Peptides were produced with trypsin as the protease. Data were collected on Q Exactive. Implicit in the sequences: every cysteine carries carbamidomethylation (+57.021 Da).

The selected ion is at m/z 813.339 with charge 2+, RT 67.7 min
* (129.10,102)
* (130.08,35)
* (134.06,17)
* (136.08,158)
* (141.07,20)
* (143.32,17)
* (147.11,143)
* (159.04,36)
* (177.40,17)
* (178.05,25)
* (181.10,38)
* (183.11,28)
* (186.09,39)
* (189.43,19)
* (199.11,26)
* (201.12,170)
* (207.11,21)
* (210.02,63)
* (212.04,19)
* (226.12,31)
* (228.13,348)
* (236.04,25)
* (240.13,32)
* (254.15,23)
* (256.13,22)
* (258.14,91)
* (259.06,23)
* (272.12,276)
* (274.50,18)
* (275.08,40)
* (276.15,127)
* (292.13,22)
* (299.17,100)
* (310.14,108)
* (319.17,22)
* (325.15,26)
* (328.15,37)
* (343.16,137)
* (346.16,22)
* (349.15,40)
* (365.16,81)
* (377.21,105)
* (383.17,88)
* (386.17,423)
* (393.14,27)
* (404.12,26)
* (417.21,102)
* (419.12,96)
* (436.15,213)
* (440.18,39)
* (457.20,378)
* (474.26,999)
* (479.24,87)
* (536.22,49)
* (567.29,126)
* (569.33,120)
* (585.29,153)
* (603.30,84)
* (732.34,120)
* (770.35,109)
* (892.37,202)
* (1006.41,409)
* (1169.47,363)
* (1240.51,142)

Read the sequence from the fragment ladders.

The precursor is at m/z 813.339, its charge is 2+, and its neutral mass is 1624.663 Da.

y-ion series, C-terminus onward, starting at 19.018 (water plus a proton):
y1 147.11: +128.09 = K
y2 276.15: +129.04 = E
y3 377.21: +101.06 = T
y4 474.26: +97.05 = P
y5 603.30: +129.04 = E
y6 732.34: +129.04 = E
y7 892.37: +160.03 = C(+57.02)
y8 1006.41: +114.04 = N
y9 1169.47: +163.06 = Y
y10 1240.51: +71.04 = A
Remainder from the last y ion to MH+: 385.16 = unidentified residues

Beginning at a proton (1.007), read the b ions from the N-terminus:
b1 159.04: +158.03 = D with the terminal +43.01
b2 272.12: +113.08 = L/I
b3 386.17: +114.05 = N
b4 457.20: +71.03 = A

The match is the peptide (carb)-DINAYNCEEPTEK. Its calculated mass is 1624.668 Da. The steps do not tell L from I, so the letters chosen there are not shown by the ladders.

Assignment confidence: fairly high
Fragment annotation: y1-H2O (129.10), y1-NH3 (130.08), imm Y (136.08), y1 (147.11), b1 (159.04), int. PT-H2O (181.10), int. NA (186.09), int. PT (199.11), int. IN (228.13), y2-H2O (258.14), b2 (272.12), int. NC (275.08), y2 (276.15), int. INA (299.17), int. EPT-H2O (310.14), int. EPT (328.15), int. NAY (349.15), y3 (377.21), b3 (386.17), int. NCE (404.12), int. CEE (419.12), b4-NH3 (440.18), b4 (457.20), y4 (474.26), y5-H2O (585.29), y5 (603.30), y6 (732.34), y7 (892.37), y8 (1006.41), y9 (1169.47), y10 (1240.51)